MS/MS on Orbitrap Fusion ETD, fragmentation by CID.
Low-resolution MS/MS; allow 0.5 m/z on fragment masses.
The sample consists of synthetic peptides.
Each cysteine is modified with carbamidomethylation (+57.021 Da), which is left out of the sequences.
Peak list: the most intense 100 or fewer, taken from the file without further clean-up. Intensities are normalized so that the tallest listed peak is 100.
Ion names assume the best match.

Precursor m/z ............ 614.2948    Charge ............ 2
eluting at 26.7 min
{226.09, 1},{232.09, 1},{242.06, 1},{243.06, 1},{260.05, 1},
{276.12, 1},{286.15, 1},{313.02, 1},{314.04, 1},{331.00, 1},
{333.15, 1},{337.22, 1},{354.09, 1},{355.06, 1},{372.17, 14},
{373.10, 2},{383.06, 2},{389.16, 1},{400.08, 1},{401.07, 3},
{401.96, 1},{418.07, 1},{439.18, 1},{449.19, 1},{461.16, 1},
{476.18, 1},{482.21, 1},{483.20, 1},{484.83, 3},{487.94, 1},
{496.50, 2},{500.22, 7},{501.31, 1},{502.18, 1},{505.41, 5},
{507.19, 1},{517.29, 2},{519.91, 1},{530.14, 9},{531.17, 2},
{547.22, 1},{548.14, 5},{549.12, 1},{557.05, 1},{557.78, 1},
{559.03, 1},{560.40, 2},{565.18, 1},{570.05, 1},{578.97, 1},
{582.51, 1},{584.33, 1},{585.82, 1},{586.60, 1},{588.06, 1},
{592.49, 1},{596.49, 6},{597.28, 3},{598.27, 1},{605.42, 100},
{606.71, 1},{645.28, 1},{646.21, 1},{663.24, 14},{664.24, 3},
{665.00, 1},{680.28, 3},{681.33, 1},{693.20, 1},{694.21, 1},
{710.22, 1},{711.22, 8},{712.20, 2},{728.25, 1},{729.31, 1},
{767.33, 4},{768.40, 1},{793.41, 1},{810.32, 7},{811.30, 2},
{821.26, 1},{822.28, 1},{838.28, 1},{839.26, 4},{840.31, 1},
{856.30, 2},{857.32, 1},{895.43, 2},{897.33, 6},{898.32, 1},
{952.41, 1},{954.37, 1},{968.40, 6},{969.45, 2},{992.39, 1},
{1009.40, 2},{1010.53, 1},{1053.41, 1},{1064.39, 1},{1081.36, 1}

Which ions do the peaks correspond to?
y3 +PQK at 372.17, y4 +Q at 500.22, y5 +Y at 663.24, y6 +F at 810.32, y7 +S at 897.33, y8 +A at 968.40, y8++ at 484.83, b7 at 856.30, b4-NH3 at 401.07, b5-NH3 at 548.14, b6-NH3 at 711.22, b7-NH3 at 839.26, parent-H2O++ at 605.42, y3 M+1 at 373.10, b4-NH3 M+1 at 401.96, y4 M+1 at 501.31, b5-NH3 M+1 at 549.12, y5 M+1 at 664.24, b6-NH3 M+1 at 712.20, y6 M+1 at 811.30, b7-NH3 M+1 at 840.31, b7 M+1 at 857.32, y7 M+1 at 898.32, y8 M+1 at 969.45

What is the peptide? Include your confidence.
{"QMASFYQPQK": "99%"}

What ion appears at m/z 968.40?
m/z 968.40 corresponds to y8, i.e. the last 8 residues (ASFYQPQK), charge 1+.